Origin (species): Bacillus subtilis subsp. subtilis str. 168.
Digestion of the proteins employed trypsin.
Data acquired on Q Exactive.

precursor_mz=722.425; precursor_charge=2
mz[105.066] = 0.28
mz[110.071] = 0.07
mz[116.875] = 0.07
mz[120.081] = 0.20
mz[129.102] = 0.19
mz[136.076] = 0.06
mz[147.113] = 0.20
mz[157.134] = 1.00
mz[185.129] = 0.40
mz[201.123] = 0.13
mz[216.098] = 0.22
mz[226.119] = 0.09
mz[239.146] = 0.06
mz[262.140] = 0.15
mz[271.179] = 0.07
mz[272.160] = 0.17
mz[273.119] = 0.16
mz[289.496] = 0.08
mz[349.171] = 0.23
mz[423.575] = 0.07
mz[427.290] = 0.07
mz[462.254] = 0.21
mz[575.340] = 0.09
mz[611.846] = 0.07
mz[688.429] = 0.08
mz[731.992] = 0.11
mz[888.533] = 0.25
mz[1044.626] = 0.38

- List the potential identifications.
  AISQGVSLLILSDK (prob. 99%)

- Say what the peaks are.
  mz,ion
147.11,y1+
262.14,y2+
349.17,y3+
462.25,y4+
575.34,y5+
688.43,y6+
888.53,y8+
1044.63,y10+
185.13,b2+
272.16,b3+
129.10,y1-H2O+
157.13,a2+
201.12,internal IS
216.10,internal SQ
273.12,internal SQG
427.29,internal SLLI

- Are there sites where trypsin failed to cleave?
  None present.